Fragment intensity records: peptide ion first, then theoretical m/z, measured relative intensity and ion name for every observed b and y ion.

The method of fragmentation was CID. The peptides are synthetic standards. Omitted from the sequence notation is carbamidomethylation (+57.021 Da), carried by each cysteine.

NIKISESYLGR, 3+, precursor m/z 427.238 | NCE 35
173.116(56) y3 2+
175.119(18) y1
228.134(238) b2
232.140(618) y2
235.160(1) b4 2+
254.648(189) y4 2+
278.676(13) b5 2+
298.164(227) y5 2+
343.198(167) b6 2+
345.224(999) y3
356.229(25) b3
362.685(22) y6 2+
386.714(209) b7 2+
406.201(74) y7 2+
462.743(41) y8 2+
468.245(246) b8 2+
469.313(38) b4
508.288(337) y4
524.787(184) b9 2+
526.790(837) y9 2+
553.298(21) b10 2+
556.345(39) b5
583.332(70) y10 2+
595.320(220) y5
685.388(160) b6
724.362(7) y6
772.420(152) b7
811.394(3) y7
924.479(4) y8
935.483(135) b8

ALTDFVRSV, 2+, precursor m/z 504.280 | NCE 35
185.128(234) b2
205.118(146) y2
230.648(2) y4 2+
286.176(157) b3
304.182(8) y5 2+
361.219(438) y3
401.203(134) b4
402.224(67) b7 2+
412.219(477) y7 2+
445.740(140) b8 2+
460.288(545) y4
468.761(69) y8 2+
548.271(261) b5
607.356(347) y5
647.340(253) b6
722.383(329) y6
803.441(292) b7
823.431(999) y7
890.473(89) b8
936.515(3) y8

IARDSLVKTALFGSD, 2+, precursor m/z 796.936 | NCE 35
221.077(1) y2
278.098(10) y3
341.230(36) b3
378.224(8) b7 2+
425.167(120) y4
442.272(27) b8 2+
456.257(107) b4
469.253(8) y9 2+
492.795(20) b9 2+
528.314(44) b10 2+
538.251(79) y5
543.289(96) b5
569.311(6) y11 2+
584.856(41) b11 2+
609.288(59) y6
626.825(45) y12 2+
656.373(212) b6
658.390(133) b12 2+
710.336(78) y7
730.417(273) b14 2+
740.394(50) y14 2+
755.441(999) b7
838.430(238) y8
883.536(478) b8
937.499(88) y9
984.584(105) b9
1050.583(15) y10
1055.621(255) b10
1137.615(87) y11
1168.705(350) b11
1252.642(22) y12
1315.773(10) b12
1372.795(1) b13
1408.743(10) y13
1479.780(1) y14

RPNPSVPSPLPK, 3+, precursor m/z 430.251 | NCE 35
147.113(126) y1
179.128(4) y3 2+
227.655(11) y4 2+
233.132(7) b4 2+
244.166(41) y2
254.161(55) b2
271.171(9) y5 2+
276.648(87) b5 2+
319.697(930) y6 2+
326.182(417) b6 2+
357.250(9) y3
368.204(19) b3
369.231(291) y7 2+
374.709(21) b7 2+
412.747(60) y8 2+
418.225(63) b8 2+
454.302(28) y4
461.274(11) y9 2+
465.257(5) b4
466.751(12) b9 2+
518.295(39) y10 2+
523.293(105) b10 2+
541.334(15) y5
552.289(130) b5
571.819(209) b11 2+
638.387(999) y6
651.357(368) b6
737.456(29) y7
748.410(6) b7
824.488(3) y8
835.442(1) b8
932.495(2) b9
1035.583(1) y10
1045.579(19) b10

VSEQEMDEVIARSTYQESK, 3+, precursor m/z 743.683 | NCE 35
234.145(24) y2
246.127(1) y4 2+
316.150(21) b3
363.187(16) y3
421.698(5) y7 2+
444.209(80) b4
491.246(20) y4
499.749(60) y8 2+
535.267(211) y9 2+
573.251(80) b5
591.809(243) y10 2+
641.344(164) y11 2+
654.309(73) y5
694.330(43) b12 2+
705.865(118) y12 2+
737.846(20) b13 2+
755.357(38) y6
763.378(455) y13 2+
788.370(4) b14 2+
819.319(20) b7
828.898(790) y14 2+
842.389(58) y7
869.901(6) b15 2+
893.420(999) y15 2+
933.931(18) b16 2+
948.362(37) b8
957.449(849) y16 2+
998.452(53) b17 2+
998.490(53) y8
1041.968(15) b18 2+
1047.430(47) b9
1065.486(784) y18 2+
1069.527(5) y9
1160.514(16) b10
1182.611(6) y10
1231.551(13) b11
1281.680(2) y11
1387.652(3) b12
1474.684(2) b13
1738.795(5) b15
1785.832(3) y15

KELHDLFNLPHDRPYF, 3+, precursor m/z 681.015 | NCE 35
258.145(16) b2
312.161(24) b5 2+
329.150(23) y2
349.169(10) y5 2+
371.229(47) b3
417.698(192) y6 2+
426.202(68) y3
442.237(43) b7 2+
466.225(561) y7 2+
499.259(225) b8 2+
508.288(67) b4
522.767(53) y8 2+
555.801(317) b9 2+
579.788(72) y9 2+
582.303(165) y4
604.327(63) b10 2+
623.315(378) b5
653.322(134) y10 2+
672.857(90) b11 2+
697.330(168) y5
709.864(195) y11 2+
730.370(76) b12 2+
736.399(50) b6
767.378(232) y12 2+
808.421(122) b13 2+
834.389(190) y6
835.907(285) y13 2+
883.467(84) b7
892.449(183) y14 2+
931.442(999) y7
938.479(120) b15 2+
956.971(391) y15 2+
997.510(88) b8
1044.526(65) y8
1110.594(248) b9
1158.569(36) y9
1207.647(1) b10
1305.637(18) y10
1418.722(14) y11
1459.733(1) b12
1533.749(12) y12

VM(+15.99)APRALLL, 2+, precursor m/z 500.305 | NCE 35
245.186(140) y2
247.111(220) b2
286.155(1) b5 2+
293.208(1) y5 2+
318.148(139) b3
321.673(9) b6 2+
358.270(6) y3
378.215(221) b7 2+
415.201(4) b4
429.307(10) y4
434.757(999) b8 2+
450.770(89) y8 2+
571.302(17) b5
585.408(13) y5
642.339(30) b6
682.461(296) y6
753.498(615) y7
755.423(376) b7
868.507(291) b8
900.534(22) y8

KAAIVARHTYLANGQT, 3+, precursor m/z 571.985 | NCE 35
192.634(2) b4 2+
200.139(11) b2
242.168(15) b5 2+
248.124(35) y2
271.176(24) b3
277.687(3) b6 2+
305.146(26) y3
355.737(23) b7 2+
384.261(59) b4
419.188(35) y4
424.267(110) b8 2+
474.791(84) b9 2+
556.322(150) b10 2+
603.310(46) y6
612.864(256) b11 2+
616.313(13) y11 2+
648.383(599) b12 2+
705.404(715) b13 2+
710.467(36) b7
722.389(31) y13 2+
733.915(719) b14 2+
757.907(26) y14 2+
766.373(31) y7
793.426(353) y15 2+
797.944(999) b15 2+
847.526(20) b8
867.421(18) y8
948.574(7) b9
1004.480(2) y9
1111.637(3) b10
1224.721(1) b11
1295.758(1) b12
1466.823(1) b14